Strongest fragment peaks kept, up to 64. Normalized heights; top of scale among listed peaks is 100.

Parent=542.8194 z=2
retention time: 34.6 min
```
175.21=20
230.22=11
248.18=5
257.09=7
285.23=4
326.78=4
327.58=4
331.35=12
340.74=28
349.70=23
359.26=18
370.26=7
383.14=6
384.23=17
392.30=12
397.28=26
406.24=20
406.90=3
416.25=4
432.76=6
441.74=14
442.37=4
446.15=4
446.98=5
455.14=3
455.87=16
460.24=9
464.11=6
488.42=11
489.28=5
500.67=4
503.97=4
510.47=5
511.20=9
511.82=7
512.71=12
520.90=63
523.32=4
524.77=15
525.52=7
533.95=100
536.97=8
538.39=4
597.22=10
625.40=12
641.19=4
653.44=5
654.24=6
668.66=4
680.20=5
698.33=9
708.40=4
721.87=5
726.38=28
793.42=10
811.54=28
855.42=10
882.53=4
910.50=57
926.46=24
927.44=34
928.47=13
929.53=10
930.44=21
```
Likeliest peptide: (+229.16)-ETHTLVR
ID confidence: 99%
Other candidates: n/a
Modified residues: a TMT 6/10/11-plex tag on the N-terminus; Chemical formula: C44[13C]4H82N13[15N]O14; Bond coverage: 6 of 6; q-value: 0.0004; Order not fixed by the main ion series: none
Assigned peaks:
175.21  y1
331.35  a1
359.26  b1
370.26  y3-NH3
442.37  b2-H2O
455.87  b6++
460.24  b2
488.42  y4
533.95  precursor-H2O++
597.22  b3
625.40  y5
698.33  b4
708.40  y6-H2O
726.38  y6
793.42  b5-H2O
811.54  b5
882.53  a6
910.50  b6

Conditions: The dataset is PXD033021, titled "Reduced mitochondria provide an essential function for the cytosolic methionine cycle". The sample was prepared from Paratrimastix pyriformis. Conditions of this sample: material: cells; tmt channels: differential centrifugation subcellular fractions (LOPIT). Protease used: trypsin. MS/MS on Orbitrap Fusion, fragmentation by CID. Low-resolution MS/MS; allow 0.5 m/z on fragment masses.